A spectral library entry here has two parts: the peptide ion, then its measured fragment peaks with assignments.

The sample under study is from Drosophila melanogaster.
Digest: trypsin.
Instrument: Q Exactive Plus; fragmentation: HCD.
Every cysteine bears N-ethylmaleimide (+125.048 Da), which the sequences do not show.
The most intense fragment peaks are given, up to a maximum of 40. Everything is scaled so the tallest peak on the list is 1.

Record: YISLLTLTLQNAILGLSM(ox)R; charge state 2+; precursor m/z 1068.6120
249.160 0.261 "a2"
277.155 0.265 "b2"
314.207 0.167 "ISL internal"
345.188 0.185 "y3-CH4SO"
346.176 0.279 "b3-H2O"
364.187 0.229 "b3"
397.245 0.157
409.186 0.558 "y3"
459.260 0.373 "b4-H2O"
477.271 0.268 "b4"
515.294 0.296 "y5-CH4SO"
526.288 0.290
539.329 0.154
542.297 0.222
560.308 0.227
579.292 0.828 "y5"
628.376 0.234 "y6-CH4SO"
639.372 0.158
655.382 0.198
673.392 0.336 "b6-H2O"
691.403 0.181 "b6"
692.374 0.580 "y6"
786.477 0.146 "b7-H2O"
805.459 0.242 "y7"
869.513 0.148
876.497 0.182 "y8"
887.524 0.188 "b8-H2O"
926.543 0.185 "y9-CH4SO"
990.540 0.442 "y9"
1054.600 0.326 "y10-CH4SO"
1118.599 0.605 "y10"
1167.685 0.216 "y11-CH4SO"
1231.683 0.464 "y11"
1268.733 0.462 "y12-CH4SO"
1332.732 1.000 "y12"
1381.819 0.193 "y13-CH4SO"
1445.815 0.369 "y13"
1482.865 0.334 "y14-CH4SO"
1546.863 0.593 "y14"
1659.949 0.177 "y15"
Probability correct: 99%

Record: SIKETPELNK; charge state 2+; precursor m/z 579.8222
84.081 0.200 "immonium K-NH3"
86.097 0.116 "immonium L/I"
91.058 0.043
97.171 0.053
109.077 0.166
110.072 0.073
129.103 1.000 "y1-H2O"
130.087 0.095 "y1-NH3"
136.087 0.237
147.055 0.103
147.113 0.161 "y1"
167.056 0.086
173.129 0.396 "a2"
201.124 0.109 "b2"
204.134 0.050
226.118 0.050
239.095 0.068
261.156 0.124 "y2"
278.124 0.096
355.070 0.055
357.066 0.117
374.239 0.065 "y3"
458.264 0.087 "b4"
470.760 0.072 "y8-H2O^2"
471.252 0.064 "y8-NH3^2"
475.002 0.056
479.764 0.558 "y8^2"
559.309 0.065 "b5"
561.168 0.088
570.816 0.059 "parent-H2O^2"
571.282 0.082
600.336 0.179 "y5"
701.383 0.193 "y6"
758.415 0.051
812.412 0.070 "y7-H2O"
830.426 0.274 "y7"
881.472 0.068
898.486 0.056 "b8"
958.520 0.224 "y8"
995.516 0.145
Probability correct: 99%

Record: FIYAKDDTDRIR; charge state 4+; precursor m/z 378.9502
109.102 0.062
110.072 0.066
112.087 0.040 "immonium R-NH3"
113.097 0.258
119.050 0.069
120.081 0.783 "immonium F"
127.112 0.093
129.102 0.243
136.076 1.000 "immonium Y"
147.044 0.064
175.119 0.179 "y1"
199.181 0.053
207.113 0.168 "YA-CO internal"
222.656 0.041 "y3^2"
233.165 0.244 "a2"
235.108 0.041 "YA internal"
243.031 0.059
249.160 0.074
306.701 0.292
330.112 0.043
330.693 0.132 "y5^2"
330.956 0.048
338.081 0.058
348.967 0.063
362.217 0.132
363.860 0.052 "y9^3"
364.133 0.073
371.222 0.181
388.206 0.100 "y6^2"
403.210 0.041
410.191 0.055
418.214 0.380 "y10^3"
445.720 0.171 "y7^2"
455.910 0.088 "y11^3"
485.251 0.626
509.768 0.252 "y8^2"
531.234 0.049
545.286 0.437 "y9^2"
626.818 0.190 "y10^2"
684.387 0.048
Probability correct: 99%

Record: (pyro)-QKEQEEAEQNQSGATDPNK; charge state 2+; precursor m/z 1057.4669
148.449 0.049
195.302 0.047
202.347 0.044
225.646 0.052
226.180 0.041
235.019 0.057
242.452 0.042
242.660 0.045
347.447 0.052
351.166 0.101 "b3-H2O"
358.209 1.000 "y3"
473.234 0.169 "y4"
517.831 0.060
574.283 0.125 "y5"
608.270 0.054 "b5-H2O"
626.280 0.084 "b5"
702.343 0.092 "y7"
744.917 0.071
755.321 0.066 "b6"
789.374 0.174 "y8"
917.428 0.086 "y9"
955.397 0.166 "b8"
1031.474 0.126 "y10"
1039.954 0.075
1048.464 0.137 "parent-H2O^2"
1048.959 0.294 "parent-NH3^2"
1083.463 0.104 "b9"
1091.398 0.067
1159.532 0.093 "y11"
1247.450 0.066
1288.575 0.100 "y12"
1289.577 0.146 "y12 isotope"
1326.567 0.074
1359.622 0.153 "y13"
1488.670 0.123 "y14"
1617.692 0.065 "y15"
1720.718 0.067
1756.729 0.456 "b16"
Probability correct: 99%

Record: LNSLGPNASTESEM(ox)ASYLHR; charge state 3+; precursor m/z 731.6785
175.119 0.373 "y1"
183.113 0.147
211.108 0.183 "b2-NH3"
228.134 0.480 "b2"
242.150 0.163
248.160 0.165
265.118 0.500
293.113 0.375
297.156 0.387 "b3-H2O"
312.179 0.164 "y2"
315.166 0.365 "b3"
374.172 0.141
392.181 0.174
425.263 0.179 "y3"
522.293 0.137
588.326 0.133 "y4"
624.305 0.167
675.359 0.156 "y5"
676.308 0.184
691.361 0.184
693.348 0.252
694.327 0.219
710.355 1.000
725.672 0.145 "parent-H2O^3"
726.008 0.246 "parent-NH3^3"
746.395 0.225 "y6"
787.366 0.501
844.880 0.844
851.396 0.242 "y16-CH4SO^2"
854.883 0.702 "y15^2"
873.445 0.151
883.394 0.951 "y16^2"
901.421 0.629
939.937 0.185 "y17^2"
950.956 0.374
983.454 0.325 "y18^2"
1109.504 0.156 "y9"
1222.610 0.222
1339.594 0.160 "y11"
1426.624 0.189 "y12"
Probability correct: 99%